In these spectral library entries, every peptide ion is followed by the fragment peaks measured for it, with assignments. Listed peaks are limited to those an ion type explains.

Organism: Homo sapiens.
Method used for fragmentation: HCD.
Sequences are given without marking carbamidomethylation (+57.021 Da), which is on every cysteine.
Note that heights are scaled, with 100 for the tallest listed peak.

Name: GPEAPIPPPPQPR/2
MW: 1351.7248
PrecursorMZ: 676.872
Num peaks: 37
127.088 10 a2
137.072 2 b2-H2O
155.082 18 b2
169.098 2 internal-AP
175.120 9 y1
183.078 2 internal-EA-H2O
183.150 9 internal-PI-CO
195.115 1 internal-PP
199.109 2 internal-PE-CO
201.088 18 internal-EA
211.145 2 internal-PI
226.121 2 internal-PQ
227.104 6 internal-PE
256.131 1 a3
266.115 2 b3-H2O
272.174 3 y2
284.126 13 b3
298.144 9 internal-PEA
323.173 2 internal-PPQ
327.169 3 a4
337.153 3 b4-H2O
346.201 3 y6^2+
355.163 12 b4
394.726 12 y7^2+
420.226 1 internal-PPPQ
434.205 1 b5-H2O
452.218 2 b5
497.286 6 y4
537.307 8 a6
565.305 8 b6
577.314 2 y5-NH3
594.340 15 y5
691.394 18 y6
771.423 6 y7-NH3
788.446 100 y7
901.533 3 y8
998.583 47 y9
Match probability: 0.99

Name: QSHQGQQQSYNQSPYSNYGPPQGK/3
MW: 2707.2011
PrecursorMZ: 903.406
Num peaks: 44
101.071 10 a1
136.075 30 immonium Y
204.133 16 y2
216.096 8 b2
233.127 12 internal-PY-CO
243.107 12 internal-NQ
261.122 10 internal-PY
330.140 10 internal-NQS
429.243 16 y4
496.219 12 b9-H2O^2+
496.714 9 b9-NH3^2+
505.222 4 b9^2+
526.296 63 y5
583.317 53 y6
604.290 32 y11^2+
635.270 4 b11-NH3^2+
643.775 15 b11^2+
649.263 10 b6-NH3
666.292 14 b6
698.798 4 b12-H2O^2+
699.296 14 b12-NH3^2+
707.804 9 b12^2+
742.307 8 b13-H2O^2+
742.809 20 b13-NH3^2+
746.381 19 y7
751.316 14 b13^2+
777.321 11 b7-NH3
794.345 13 b7
860.417 19 y8
905.391 14 b8-NH3
922.404 9 b8
947.456 30 y9
992.414 13 b9-NH3
1009.435 10 b9
1110.510 13 y10
1155.469 4 b10-NH3
1172.499 11 b10
1207.569 100 y11
1269.510 9 b11-NH3
1286.537 7 b11
1294.607 31 y12
1414.580 8 b12
1483.615 4 b13-H2O
1484.596 13 b13-NH3
Match probability: 0.99